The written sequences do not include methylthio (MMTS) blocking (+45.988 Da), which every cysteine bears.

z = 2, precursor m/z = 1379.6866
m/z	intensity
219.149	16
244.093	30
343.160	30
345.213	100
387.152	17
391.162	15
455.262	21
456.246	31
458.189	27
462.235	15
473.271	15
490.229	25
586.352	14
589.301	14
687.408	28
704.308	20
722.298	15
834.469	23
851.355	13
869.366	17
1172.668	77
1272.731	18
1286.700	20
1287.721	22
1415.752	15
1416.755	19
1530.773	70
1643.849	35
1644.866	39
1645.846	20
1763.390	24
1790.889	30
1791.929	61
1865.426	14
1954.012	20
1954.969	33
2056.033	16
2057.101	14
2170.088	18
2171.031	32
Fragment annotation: a2 = 219.149 | int(EN) = 244.093 | int(VN[+0.9840]GA) = 343.160 | y3 = 345.213 | y4-H2O = 455.262 | y4-NH3 = 456.246 | a5 = 462.235 | y4 = 473.271 | b5 = 490.229 | y5 = 586.352 | b6 = 589.301 | y6 = 687.408 | y7 = 834.469 | y10 = 1172.668 | y11 = 1286.700 | y12 = 1415.752 | y12+i = 1416.755 | y13 = 1530.773 | y14 = 1643.849 | y14+i = 1644.866 | y16 = 1954.012 | y18 = 2170.088
Sequence: FVN[+0.9840]GAVDTYFIDENPQLFTLQPTK
Match confidence: 90%
Not ruled out: none close
PTMs: deamidation on N3; Calculated monoisotopic mass: 2757.3538 Da; Matched intensity: 62%; Cleavages seen: 13 of 23; Residues whose order the peaks leave open: F1-A5, D7-T8, Y9-F10, P15-L17, P22-K24

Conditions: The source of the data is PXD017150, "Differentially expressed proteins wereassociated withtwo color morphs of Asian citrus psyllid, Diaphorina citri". The sample was prepared from Diaphorina citri. Proteolytic enzyme: trypsin. Analysis was carried out on Q Exactive.